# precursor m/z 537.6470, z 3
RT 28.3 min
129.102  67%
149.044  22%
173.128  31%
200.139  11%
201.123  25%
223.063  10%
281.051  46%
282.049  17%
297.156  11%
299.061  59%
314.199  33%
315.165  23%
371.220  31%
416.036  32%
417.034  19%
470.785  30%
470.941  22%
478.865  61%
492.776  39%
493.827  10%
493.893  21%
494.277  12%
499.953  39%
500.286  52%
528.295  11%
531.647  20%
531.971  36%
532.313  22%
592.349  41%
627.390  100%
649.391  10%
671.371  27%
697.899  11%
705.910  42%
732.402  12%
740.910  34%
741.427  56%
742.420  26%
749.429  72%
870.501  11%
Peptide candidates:
1. ISNLKDAKNPNLRK: 99%
Elemental formula: C69H123N23O21
Calculated mass: 1609.9264 Da
From protein: Transcription elongation factor A protein 1 (TCEA1, P23193)
Residues: 195-208
Neutral mass: 1609.919 Da
Residues whose order the peaks leave open: A7-K8, P10-K14
Identified fragments: 129.102 [y1-H2O]; 173.128 [a2]; 200.139 [y3-NH3++]; 201.123 [b2]; 297.156 [b3-H2O]; 314.199 [y5++]; 315.165 [b3]; 371.220 [y6++]; 470.785 [y8++]; 470.941 [y12+++]; 492.776 [b9++]; 499.953 [y13+++]; 500.286 [y13+++ iso1]; 528.295 [y9++]; 531.647 [prec-H2O+++]; 531.971 [prec-NH3+++]; 592.349 [y10++]; 627.390 [y5]; 671.371 [b6]; 705.910 [y12++]; 740.910 [y13-NH3++]; 741.427 [y6]; 749.429 [y13++]; 870.501 [b8]

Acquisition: Origin (species): Homo sapiens. Conditions of this sample: clinical group: acute myeloid leukemia; method: Q Exactive LC-MS/MS. The proteins were cleaved with trypsin. Fragmented using HCD.